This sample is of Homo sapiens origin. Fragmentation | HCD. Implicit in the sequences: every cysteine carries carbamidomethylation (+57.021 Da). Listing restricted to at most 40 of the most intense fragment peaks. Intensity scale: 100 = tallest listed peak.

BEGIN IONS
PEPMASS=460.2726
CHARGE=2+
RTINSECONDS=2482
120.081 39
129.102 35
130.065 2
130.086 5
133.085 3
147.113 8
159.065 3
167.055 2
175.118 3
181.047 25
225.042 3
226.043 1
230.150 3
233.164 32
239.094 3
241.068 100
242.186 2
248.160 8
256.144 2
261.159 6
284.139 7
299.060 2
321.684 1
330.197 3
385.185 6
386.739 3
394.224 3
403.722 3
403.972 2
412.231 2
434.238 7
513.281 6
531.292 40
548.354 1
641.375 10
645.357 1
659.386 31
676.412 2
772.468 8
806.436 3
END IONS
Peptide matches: {"FLKPWTK": "secure"}
PTMs: none
Elemental formula: C47H70N10O9
Calculated mass: 918.5327 Da
Precursor error: -2.3 ppm
Bonds covered: 6 of 6
Source protein: N-acetylneuraminate lyase (NPL, Q9BXD5)
Organism: Homo sapiens
Peak identities:
* 147.11 = y1
* 248.16 = y2
* 434.24 = y3
* 531.29 = y4
* 659.39 = y5
* 330.20 = y5^2
* 772.47 = y6
* 386.74 = y6^2
* 261.16 = b2
* 129.10 = y1-18
* 130.09 = y1-17
* 230.15 = y2-18
* 513.28 = y4-18
* 641.38 = y5-18
* 321.68 = y5-17^2
* 233.16 = a2
* 242.19 = internal LK
* 256.14 = internal PW-28
* 284.14 = internal PW
* 385.19 = internal PWT
* 412.23 = internal KPW
* 120.08 = immonium F